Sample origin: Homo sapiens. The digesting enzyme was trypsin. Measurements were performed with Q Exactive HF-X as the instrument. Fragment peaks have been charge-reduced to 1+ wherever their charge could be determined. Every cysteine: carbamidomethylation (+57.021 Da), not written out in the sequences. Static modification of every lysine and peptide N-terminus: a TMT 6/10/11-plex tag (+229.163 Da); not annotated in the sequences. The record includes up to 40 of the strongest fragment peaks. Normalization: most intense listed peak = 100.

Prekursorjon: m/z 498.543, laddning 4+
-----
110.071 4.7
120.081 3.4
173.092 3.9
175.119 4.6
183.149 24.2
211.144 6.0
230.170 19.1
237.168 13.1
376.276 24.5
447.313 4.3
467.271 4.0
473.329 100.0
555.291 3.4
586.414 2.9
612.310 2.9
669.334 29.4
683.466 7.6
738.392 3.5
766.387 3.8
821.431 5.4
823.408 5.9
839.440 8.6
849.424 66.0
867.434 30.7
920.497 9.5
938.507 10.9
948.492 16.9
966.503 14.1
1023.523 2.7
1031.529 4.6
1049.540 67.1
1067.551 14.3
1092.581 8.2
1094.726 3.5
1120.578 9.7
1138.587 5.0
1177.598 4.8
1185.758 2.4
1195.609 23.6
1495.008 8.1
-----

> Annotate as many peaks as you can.
y2 473.329 | b9-18 1049.540 | b7-18 849.424 | b7 867.434 | b5 669.334 | y1 376.276 | internal LP-28 183.149 | b11 1195.609 | tag ion 230.170 | b8-18 948.492 | b9 1067.551 | b8 966.503 | y2^2 237.168 | a8 938.507 | b10-18 1120.578 | a7 839.440 | y4 683.466 | internal LP 211.144 | b10 1138.587 | b11-18 1177.598 | immonium H 110.071 | internal TA 173.092 | b6 766.387 | a6 738.392 | b3 555.291 | b4 612.310 | y3 586.414

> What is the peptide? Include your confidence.
- MHGGGPTVTAGLPLPK - 0.99

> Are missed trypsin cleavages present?
No missed cleavages.

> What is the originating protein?
C-1-tetrahydrofolate synthase, cytoplasmic (MTHFD1, P11586), residues 706 to 721.

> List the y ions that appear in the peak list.
y1, y2, y3 and y4.

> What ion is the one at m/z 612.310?
The annotation at m/z 612.310 is b4, which stands for the first 4 residues (MHGG), charge 1+.